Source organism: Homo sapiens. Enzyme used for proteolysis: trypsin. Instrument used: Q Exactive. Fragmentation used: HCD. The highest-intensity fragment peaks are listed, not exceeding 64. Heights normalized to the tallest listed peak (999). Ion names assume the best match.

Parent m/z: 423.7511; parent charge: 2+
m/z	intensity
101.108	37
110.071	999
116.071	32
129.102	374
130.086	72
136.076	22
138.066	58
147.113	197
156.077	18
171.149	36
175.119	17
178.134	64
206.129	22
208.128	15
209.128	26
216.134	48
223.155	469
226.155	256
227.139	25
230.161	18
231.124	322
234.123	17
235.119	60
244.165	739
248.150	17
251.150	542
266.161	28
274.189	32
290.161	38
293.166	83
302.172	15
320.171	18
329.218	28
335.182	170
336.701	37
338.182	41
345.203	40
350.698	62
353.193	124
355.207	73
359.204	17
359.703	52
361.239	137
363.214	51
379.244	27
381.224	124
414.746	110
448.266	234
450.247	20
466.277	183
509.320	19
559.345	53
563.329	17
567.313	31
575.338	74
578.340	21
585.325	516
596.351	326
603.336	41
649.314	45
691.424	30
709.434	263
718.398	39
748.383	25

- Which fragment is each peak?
  147.11,y1 +K
244.17,y2 +P
381.22,y3 +H
509.32,y4 +K
596.35,y5 +S
709.43,y6 +L
251.15,b2 +HL
338.18,b3 +S
466.28,b4 +K
603.34,b5 +H
302.17,b5^2
350.70,b6^2 +P
129.10,y1-H2O
130.09,y1-NH3
226.16,y2-H2O
227.14,y2-NH3
363.21,y3-H2O
578.34,y5-H2O
691.42,y6-H2O
320.17,b3-H2O
448.27,b4-H2O
585.33,b5-H2O
293.17,b5-H2O^2
223.16,a2
575.34,a5
414.75,p-H2O^2
216.13,int. SK
235.12,int. HP
266.16,int. KH
329.22,int. LSK
335.18,int. SKH-H2O
353.19,int. SKH
450.25,int. SKHP
101.11,Imm-K
110.07,Imm-H

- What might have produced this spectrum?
  HLSKHPK
Confidence in the match: 99%

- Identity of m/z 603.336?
  What appears at m/z 603.336 is b5, namely the first 5 residues (HLSKH), charge 1+.

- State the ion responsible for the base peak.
  What appears at m/z 110.071 is Imm-H, namely the immonium ion of histidine.